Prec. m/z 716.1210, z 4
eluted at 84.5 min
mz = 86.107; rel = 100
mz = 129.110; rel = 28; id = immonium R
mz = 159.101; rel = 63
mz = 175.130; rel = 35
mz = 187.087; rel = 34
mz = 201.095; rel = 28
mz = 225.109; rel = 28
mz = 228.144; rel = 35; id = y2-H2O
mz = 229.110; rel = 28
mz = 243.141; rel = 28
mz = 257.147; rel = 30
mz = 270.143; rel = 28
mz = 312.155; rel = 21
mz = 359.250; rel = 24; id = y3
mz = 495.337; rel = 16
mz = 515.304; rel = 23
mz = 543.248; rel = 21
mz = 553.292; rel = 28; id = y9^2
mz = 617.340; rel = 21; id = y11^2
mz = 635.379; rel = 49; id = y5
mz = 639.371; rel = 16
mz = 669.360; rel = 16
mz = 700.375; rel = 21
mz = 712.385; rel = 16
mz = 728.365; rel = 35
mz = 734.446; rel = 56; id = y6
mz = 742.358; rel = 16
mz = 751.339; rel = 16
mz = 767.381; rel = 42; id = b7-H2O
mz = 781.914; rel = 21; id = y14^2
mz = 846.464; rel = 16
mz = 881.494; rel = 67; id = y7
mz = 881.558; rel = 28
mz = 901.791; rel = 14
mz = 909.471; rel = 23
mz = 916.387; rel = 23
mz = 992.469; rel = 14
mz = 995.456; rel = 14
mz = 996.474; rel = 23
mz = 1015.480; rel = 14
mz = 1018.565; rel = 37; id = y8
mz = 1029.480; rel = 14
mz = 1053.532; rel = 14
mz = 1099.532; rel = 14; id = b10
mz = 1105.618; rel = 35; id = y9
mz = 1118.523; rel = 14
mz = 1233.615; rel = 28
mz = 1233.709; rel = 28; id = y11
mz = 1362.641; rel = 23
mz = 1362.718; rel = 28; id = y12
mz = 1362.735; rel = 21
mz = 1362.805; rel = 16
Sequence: EDLKPMAWGAISSLEGASHFVIYLAR
Posterior probability: 0.45
Competing matches: EDLKPMAWGALSSLEGASHFVIYLAR (0.45)
I/L variants: identical fragment masses.
Precursor neutral mass: 2860.455 Da

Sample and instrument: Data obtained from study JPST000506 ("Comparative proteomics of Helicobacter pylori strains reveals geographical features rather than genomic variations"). Sample conditions: organism: Helicobacter pylori. The sample was digested using trypsin.